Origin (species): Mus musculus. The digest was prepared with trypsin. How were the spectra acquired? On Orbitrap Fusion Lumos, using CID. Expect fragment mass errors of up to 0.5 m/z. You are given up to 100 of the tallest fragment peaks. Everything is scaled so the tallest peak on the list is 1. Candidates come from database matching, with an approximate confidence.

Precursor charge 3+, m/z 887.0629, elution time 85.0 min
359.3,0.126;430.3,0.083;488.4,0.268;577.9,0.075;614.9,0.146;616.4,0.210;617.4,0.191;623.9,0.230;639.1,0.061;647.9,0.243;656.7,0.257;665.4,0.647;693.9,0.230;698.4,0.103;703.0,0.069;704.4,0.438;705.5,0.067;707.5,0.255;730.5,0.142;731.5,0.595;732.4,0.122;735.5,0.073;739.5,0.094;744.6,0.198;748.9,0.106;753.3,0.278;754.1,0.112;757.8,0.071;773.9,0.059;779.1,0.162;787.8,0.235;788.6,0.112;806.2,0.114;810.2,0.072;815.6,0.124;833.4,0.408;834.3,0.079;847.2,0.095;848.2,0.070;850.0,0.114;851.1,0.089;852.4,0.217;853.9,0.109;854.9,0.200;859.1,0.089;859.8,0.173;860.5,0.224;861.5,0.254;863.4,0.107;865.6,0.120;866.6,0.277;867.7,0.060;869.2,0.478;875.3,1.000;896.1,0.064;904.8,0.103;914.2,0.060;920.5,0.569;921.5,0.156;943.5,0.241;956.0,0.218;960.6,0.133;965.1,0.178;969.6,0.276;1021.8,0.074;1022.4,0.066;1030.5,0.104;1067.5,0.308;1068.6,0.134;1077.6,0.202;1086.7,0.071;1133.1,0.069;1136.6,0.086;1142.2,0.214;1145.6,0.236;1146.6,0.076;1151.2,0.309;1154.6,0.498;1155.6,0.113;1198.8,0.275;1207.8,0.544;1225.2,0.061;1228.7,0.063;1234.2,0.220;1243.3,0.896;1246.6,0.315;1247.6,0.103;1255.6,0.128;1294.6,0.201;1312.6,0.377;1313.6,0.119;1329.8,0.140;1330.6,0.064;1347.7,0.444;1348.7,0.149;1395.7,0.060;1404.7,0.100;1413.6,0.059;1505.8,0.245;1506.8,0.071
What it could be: {"[+229.1629]-SLGEDPDSDTTGTSM[+15.9949]SESEELAR": 0.99}
PTMs: a TMT 6/10/11-plex tag on the N-terminus and oxidation on M15 | Molecular formula: C102[13C]4H172N27[15N]O49S | Precursor mass error: +0.6 ppm | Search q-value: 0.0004 | Species: Mus musculus | Neutral mass: 2658.167 Da | Residues the ladder does not order: S1-L2, G3-E4, P6-D7
Peaks accounted for:
| m/z | ion |
|---|---|
| 359.3 | y3 |
| 488.4 | y4 |
| 617.4 | y5 |
| 704.4 | y6 |
| 833.4 | y7 |
| 920.5 | y8 |
| 1067.5 | y9 |
| 1154.6 | y10 |
| 577.9 | y10++ |
| 1255.6 | y11 |
| 1312.6 | y12 |
| 656.7 | y12++ |
| 1413.6 | y13 |
| 707.5 | y13++ |
| 757.8 | y14++ |
| 815.6 | y15++ |
| 859.1 | y16++ |
| 965.1 | y18++ |
| 430.3 | b2 |
| 616.4 | b4 |
| 731.5 | b5 |
| 943.5 | b7 |
| 1030.5 | b8 |
| 1145.6 | b9 |
| 1246.6 | b10 |
| 1347.7 | b11 |
| 1404.7 | b12 |
| 703.0 | b12++ |
| 1505.8 | b13 |
| 753.3 | b13++ |
| 914.2 | b16++ |
| 1086.7 | b19++ |
| 1151.2 | b20++ |
| 1207.8 | b21++ |
| 1243.3 | b22++ |
| 1136.6 | y10-H2O |
| 1294.6 | y12-H2O |
| 1395.7 | y13-H2O |
| 850.0 | y16-H2O++ |
| 1228.7 | b10-H2O |
| 665.4 | b11-H2O++ |
| 693.9 | b12-H2O++ |
| 744.6 | b13-H2O++ |
| 861.5 | b15-H2O++ |
| 969.6 | b17-H2O++ |
| 1077.6 | b19-H2O++ |
| 1142.2 | b20-H2O++ |
| 1198.8 | b21-H2O++ |
| 1234.2 | b22-H2O++ |
| 705.5 | y6 iso1 |
| 732.4 | b5 iso1 |
| 834.3 | y7 iso1 |
| 921.5 | y8 iso1 |
| 1068.6 | y9 iso1 |
| 1146.6 | b9 iso1 |
| 1155.6 | y10 iso1 |
| 1247.6 | b10 iso1 |
| 1313.6 | y12 iso1 |
| 1348.7 | b11 iso1 |
| 1506.8 | b13 iso1 |